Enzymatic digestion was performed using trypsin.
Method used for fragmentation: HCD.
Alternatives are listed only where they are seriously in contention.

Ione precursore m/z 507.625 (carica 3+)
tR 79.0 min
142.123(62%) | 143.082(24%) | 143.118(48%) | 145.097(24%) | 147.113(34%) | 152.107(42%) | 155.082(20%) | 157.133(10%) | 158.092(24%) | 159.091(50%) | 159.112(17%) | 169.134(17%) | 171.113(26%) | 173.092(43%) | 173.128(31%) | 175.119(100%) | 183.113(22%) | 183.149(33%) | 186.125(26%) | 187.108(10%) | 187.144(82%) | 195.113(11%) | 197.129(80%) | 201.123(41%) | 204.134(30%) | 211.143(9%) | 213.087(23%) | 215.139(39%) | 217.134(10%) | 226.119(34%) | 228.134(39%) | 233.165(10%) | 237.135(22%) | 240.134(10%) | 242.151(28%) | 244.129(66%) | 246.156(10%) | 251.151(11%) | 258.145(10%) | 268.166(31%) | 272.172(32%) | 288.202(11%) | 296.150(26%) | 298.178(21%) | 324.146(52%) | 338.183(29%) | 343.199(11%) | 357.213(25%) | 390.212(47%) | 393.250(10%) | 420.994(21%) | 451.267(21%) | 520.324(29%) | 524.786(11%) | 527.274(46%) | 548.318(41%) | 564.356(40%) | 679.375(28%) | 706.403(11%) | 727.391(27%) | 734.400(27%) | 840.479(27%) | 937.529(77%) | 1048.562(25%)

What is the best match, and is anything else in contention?
LTAAVQPLSLHWGK (confidence 99%)

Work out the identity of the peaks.
147.113 is y_1, 159.091 is imm W, 186.125 is y_2-18, 187.108 is y_2-17, 187.144 is a_2, 197.129 is b_2-18, 204.134 is y_2, 215.139 is b_2, 226.119 is TAA-18 internal, 242.151 is AAV internal, 244.129 is TAA internal, 268.166 is b_3-18, 298.178 is PLS internal, 338.183 is SLH internal, 343.199 is TAAV internal, 357.213 is b_4, 390.212 is y_3, 451.267 is LSLH internal, 524.786 is y_9-17(2+), 527.274 is y_4, 548.318 is PLSLH internal, 679.375 is b_13-17(2+), 727.391 is y_6, 734.400 is PLSLHW internal, 840.479 is y_7, 937.529 is y_8, 1048.562 is y_9-17

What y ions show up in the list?
y1, y2, y3, y4, y6, y7 and y8.

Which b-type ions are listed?
b2 and b4.

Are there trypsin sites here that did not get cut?
None were missed.

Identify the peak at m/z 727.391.
The peak at m/z 727.391 comes from y_6, that is, the last 6 residues (SLHWGK), charge 1+.